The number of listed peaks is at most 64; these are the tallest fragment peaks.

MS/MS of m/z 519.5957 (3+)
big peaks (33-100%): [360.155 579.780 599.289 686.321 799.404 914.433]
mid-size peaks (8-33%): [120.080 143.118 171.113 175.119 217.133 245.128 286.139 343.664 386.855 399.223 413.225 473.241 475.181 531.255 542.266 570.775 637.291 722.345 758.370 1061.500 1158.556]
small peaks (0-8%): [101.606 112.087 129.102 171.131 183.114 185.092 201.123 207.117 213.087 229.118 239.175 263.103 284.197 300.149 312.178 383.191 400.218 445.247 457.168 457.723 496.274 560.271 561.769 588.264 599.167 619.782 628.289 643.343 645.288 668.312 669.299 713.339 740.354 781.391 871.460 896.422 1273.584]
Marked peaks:
m/z 112.087: imm. R-NH3
m/z 120.080: imm. F
m/z 143.118: a2
m/z 171.113: b2
m/z 175.119: y1
m/z 183.114: internal LS-H2O
m/z 185.092: internal DP-CO
m/z 201.123: internal LS
m/z 207.117: y3++
m/z 213.087: internal DP
m/z 217.133: internal PF-CO
m/z 229.118: internal LD
m/z 245.128: internal PF
m/z 263.103: internal FD
m/z 284.197: b3
m/z 286.139: internal GLD
m/z 300.149: y5++
m/z 312.178: y2
m/z 343.664: y6++
m/z 360.155: internal DPF
m/z 383.191: internal GLDP
m/z 399.223: b4
m/z 413.225: y3
m/z 457.723: y8++
m/z 473.241: internal LDPF
m/z 475.181: internal DPFD
m/z 496.274: b5
m/z 531.255: y9++
m/z 542.266: y4
m/z 560.271: internal PFDLS
m/z 570.775: y10-H2O++
m/z 579.780: y10++
m/z 599.289: y5
m/z 628.289: y11-H2O++
m/z 637.291: y11++
m/z 643.343: b6
m/z 668.312: y6-H2O
m/z 669.299: y6-NH3
m/z 686.321: y6
m/z 713.339: y13-H2O++
m/z 722.345: y13++
m/z 740.354: b7-H2O
m/z 758.370: b7
m/z 781.391: y7-H2O
m/z 799.404: y7
m/z 871.460: b8
m/z 896.422: y8-H2O
m/z 914.433: y8
m/z 1061.500: y9
m/z 1158.556: y10
m/z 1273.584: y11
Likeliest peptide: LGLDPFDLSGETHR (firm)
PTMs: none
Explained intensity: 95%
Bond coverage: 13 of 13
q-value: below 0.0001
Precursor neutral mass: 1555.765 Da
Order taken from the database: none

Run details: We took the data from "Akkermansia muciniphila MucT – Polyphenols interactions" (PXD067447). Organism: Akkermansia muciniphila ATCC BAA-835. Conditions of this sample: strain: MucT (ATCC BAA-835); material: cells; medium: basal medium; treatment: vehicle control; time: 12 h. Proteins were proteolysed with trypsin. Peptides were fragmented with HCD and the spectra were recorded on Orbitrap Exploris 480.